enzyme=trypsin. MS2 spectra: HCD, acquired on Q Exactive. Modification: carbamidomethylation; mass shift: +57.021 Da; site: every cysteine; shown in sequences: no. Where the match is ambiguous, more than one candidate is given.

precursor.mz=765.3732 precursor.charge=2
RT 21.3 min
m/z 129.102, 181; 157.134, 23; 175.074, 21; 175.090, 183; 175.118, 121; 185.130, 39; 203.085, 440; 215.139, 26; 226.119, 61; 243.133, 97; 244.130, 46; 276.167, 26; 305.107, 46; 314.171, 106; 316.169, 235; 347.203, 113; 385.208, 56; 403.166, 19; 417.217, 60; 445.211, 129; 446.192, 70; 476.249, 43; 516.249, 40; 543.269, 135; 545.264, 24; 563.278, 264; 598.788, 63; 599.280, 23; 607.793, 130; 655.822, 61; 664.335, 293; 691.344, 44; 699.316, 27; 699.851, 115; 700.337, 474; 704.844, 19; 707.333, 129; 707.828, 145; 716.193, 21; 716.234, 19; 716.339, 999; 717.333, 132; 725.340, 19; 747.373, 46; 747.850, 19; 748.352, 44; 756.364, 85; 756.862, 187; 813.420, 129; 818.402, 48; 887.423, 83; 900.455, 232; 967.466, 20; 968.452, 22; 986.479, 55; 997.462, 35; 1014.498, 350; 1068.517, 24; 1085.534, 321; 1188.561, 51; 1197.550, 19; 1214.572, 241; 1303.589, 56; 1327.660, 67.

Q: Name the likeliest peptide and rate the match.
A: MALEANSIHSEATR
Conf.: 99%

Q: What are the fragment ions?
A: 157.134: int. AL-CO, 175.090: a2, 175.118: y1, 185.130: int. AL, 203.085: b2, 215.139: int. LE-CO, 243.133: int. LE, 276.167: y2, 314.171: int. ALE, 316.169: b3, 347.203: y3, 385.208: int. ALEA, 417.217: a4, 445.211: b4, 476.249: y4, 516.249: b5, 543.269: y10++, 545.264: y5-H2O, 563.278: y5, 598.788: y11-H2O++, 599.280: y11-NH3++, 607.793: y11++, 655.822: y12-NH3++, 664.335: y12++, 691.344: y13-NH3++, 699.316: b7-H2O, 699.851: y13++, 700.337: y6, 756.364: precursor-H2O++, 756.862: precursor-NH3++, 813.420: y7, 900.455: y8, 967.466: b9, 997.462: y9-NH3, 1014.498: y9, 1085.534: y10, 1197.550: y11-NH3, 1214.572: y11, 1327.660: y12